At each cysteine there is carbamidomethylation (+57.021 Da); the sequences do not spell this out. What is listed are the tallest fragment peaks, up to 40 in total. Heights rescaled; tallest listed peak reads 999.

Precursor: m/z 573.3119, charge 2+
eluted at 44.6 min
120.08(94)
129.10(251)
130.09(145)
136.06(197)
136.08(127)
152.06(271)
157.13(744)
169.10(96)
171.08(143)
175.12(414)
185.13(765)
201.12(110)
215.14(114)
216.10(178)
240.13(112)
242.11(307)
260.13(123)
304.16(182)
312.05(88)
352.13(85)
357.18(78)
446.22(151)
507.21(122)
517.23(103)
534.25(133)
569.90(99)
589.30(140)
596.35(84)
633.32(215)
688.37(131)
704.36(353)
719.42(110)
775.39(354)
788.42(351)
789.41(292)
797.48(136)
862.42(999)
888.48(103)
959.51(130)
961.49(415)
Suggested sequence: ALVSAAVETER - near certain, 99%
Precursor error: +0.4 ppm
Matched intensity: 52%
Cleavages seen: 8 of 10
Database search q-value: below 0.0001
Source protein: DUF1254 domain-containing protein (Rmet_5000, Q1LDB4)
Measured neutral mass: 1144.609 Da
Residues the ladder does not order: A1-L2, E8-T9
Annotation:
175.12 y1
304.16 y2
534.25 y4
633.32 y5
704.36 y6
775.39 y7
862.42 y8
961.49 y9
185.13 b2
517.23 y4-NH3
157.13 a2

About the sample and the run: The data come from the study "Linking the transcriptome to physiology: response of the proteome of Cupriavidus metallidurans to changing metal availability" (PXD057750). The sample was taken from Cupriavidus metallidurans CH34. The sample: medium: Tris-buffered mineral salt medium with sodium gluconate. Digestion was done with trypsin. Instrument: Orbitrap Exploris 480 (fragmentation by HCD).